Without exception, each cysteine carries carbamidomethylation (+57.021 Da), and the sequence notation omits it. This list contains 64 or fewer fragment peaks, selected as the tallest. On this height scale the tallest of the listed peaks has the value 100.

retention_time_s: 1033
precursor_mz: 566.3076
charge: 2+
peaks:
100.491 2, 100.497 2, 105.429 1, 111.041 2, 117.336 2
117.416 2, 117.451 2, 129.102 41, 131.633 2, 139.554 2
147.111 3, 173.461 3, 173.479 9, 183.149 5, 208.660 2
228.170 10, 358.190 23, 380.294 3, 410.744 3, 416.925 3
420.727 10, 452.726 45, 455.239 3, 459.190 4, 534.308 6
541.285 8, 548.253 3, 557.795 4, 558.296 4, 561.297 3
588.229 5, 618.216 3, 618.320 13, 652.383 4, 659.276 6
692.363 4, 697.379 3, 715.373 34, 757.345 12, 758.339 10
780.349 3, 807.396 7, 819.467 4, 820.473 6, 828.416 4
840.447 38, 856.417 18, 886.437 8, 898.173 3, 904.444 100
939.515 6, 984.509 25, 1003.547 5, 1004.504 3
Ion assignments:
| m/z | ion |
|---|---|
| 129.102 | y_1-H2O |
| 147.111 | y_1 |
| 228.170 | b_2 |
| 420.727 | y_8-CH4SO++ |
| 452.726 | y_8++ |
| 459.190 | VPDM(ox) internal |
| 534.308 | parent-CH4SO++ |
| 557.795 | parent-NH3++ |
| 558.296 | parent-NH3++ M+1 |
| 588.229 | PDM(ox)VE internal |
| 692.363 | y_6 |
| 807.396 | y_7 |
| 840.447 | y_8-CH4SO |
| 886.437 | b_8 |
| 904.444 | y_8 |
| 939.515 | y_9-CH4SO |
Best hit: KVPDM(ox)VEAVK, very strong, 99%
Modified residues: oxidation on M5
Elemental formula: C49H86N12O16S
Matched intensity: 55%
Bond coverage: 5 of 9
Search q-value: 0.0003
Source protein: alcohol dehydrogenase (SJAG_01414, B6K422)
Residues: 226-235
Species: Schizosaccharomyces japonicus
Neutral mass: 1130.601 Da
Residues the ladder does not order: K1-V2, M5-A8
Likely also present: IDRENEVKPPSTTGR [z=3] - y_6 618.320, y_7 715.373, b_6 757.345, b_7 856.417, b_8 984.509

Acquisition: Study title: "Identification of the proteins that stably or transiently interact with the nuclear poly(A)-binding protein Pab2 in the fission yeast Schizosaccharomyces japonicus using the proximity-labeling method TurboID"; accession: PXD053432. Taxon: Schizosaccharomyces japonicus. Experimental condition: material: vegetative cells; genotype: Pab2-TurboID fusion; treatment: bait: Pab2-TurboID proximity labeling; extract: streptavidin enrichment of biotinylated proteins. The digestion used trypsin. The spectra come from Orbitrap Fusion, and fragmentation was by HCD.